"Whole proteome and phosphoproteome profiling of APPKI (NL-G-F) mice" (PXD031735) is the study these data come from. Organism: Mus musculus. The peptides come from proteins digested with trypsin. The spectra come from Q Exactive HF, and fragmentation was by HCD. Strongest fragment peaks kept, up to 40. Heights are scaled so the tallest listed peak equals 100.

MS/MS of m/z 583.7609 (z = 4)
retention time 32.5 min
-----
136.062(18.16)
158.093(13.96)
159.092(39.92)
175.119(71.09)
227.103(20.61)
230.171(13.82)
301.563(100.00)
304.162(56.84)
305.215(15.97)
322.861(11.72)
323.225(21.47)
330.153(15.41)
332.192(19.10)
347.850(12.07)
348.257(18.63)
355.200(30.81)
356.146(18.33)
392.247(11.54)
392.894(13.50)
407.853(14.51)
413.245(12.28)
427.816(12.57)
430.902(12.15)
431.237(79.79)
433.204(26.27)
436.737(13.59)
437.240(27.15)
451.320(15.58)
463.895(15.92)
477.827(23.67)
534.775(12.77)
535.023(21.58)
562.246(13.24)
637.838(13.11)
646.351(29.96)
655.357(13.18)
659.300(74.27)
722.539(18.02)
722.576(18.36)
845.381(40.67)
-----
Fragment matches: 175.119 is y1 +R | 304.162 is y2 +E | 433.204 is y3 +E | 562.246 is y4 +E | 659.300 is y5 +P | 330.153 is y5 2+ | 845.381 is y6 +W | 158.093 is y1-NH3 | 356.146 is internal-PEE | 159.092 is imm(W) | 305.215 is intact tag
Possible sequences: {"(tmtpro)-RGHGS(ph)RGS(ph)LDWPEEER": 0.90}
PTMs: a TMTpro tag on the N-terminus, phosphorylation on S5 and phosphorylation on S8; Precursor mass error: +1.1 ppm; Explained intensity: 37%; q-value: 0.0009; Protein: Centrosomal protein of 170 kDa protein B (Cep170b, Q80U49); Species: Mus musculus; Neutral mass: 2331.014 Da